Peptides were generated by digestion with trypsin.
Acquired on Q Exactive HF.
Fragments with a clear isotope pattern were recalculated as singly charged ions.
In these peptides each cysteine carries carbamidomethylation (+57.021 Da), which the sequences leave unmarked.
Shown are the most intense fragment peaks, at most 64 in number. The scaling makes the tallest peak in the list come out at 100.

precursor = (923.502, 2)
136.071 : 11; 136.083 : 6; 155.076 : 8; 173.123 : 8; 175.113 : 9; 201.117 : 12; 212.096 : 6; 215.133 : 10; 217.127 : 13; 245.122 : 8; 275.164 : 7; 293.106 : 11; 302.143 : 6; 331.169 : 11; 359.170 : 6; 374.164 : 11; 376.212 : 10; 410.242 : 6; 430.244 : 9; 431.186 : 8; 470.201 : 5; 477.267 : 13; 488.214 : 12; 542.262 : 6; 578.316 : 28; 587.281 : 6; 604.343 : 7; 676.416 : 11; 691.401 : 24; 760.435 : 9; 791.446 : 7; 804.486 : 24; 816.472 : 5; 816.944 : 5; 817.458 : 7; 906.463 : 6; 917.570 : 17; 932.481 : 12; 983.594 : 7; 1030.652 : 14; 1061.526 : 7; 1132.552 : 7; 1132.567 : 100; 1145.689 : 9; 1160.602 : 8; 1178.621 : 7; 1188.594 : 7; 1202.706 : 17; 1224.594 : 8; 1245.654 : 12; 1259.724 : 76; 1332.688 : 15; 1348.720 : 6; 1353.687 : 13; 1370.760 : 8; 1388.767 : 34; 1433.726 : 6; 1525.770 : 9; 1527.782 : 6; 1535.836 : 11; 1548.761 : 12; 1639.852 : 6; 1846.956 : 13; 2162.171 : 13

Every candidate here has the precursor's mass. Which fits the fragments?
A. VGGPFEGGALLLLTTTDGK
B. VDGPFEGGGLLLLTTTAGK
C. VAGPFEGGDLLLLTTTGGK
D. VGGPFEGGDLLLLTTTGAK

Best fit: D

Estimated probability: 0.99
Marked peaks:
* 359.170 = internal GGPF
* 477.267 = y5
* 488.214 = internal PFEGG
* 578.316 = y6
* 587.281 = b6
* 691.401 = y7
* 804.486 = y8
* 816.944 = y16^2
* 917.570 = y9
* 1030.652 = y10
* 1145.689 = y11
* 1202.706 = y12
* 1259.724 = y13
* 1370.760 = y14-H2O
* 1388.767 = y14
* 1535.836 = y15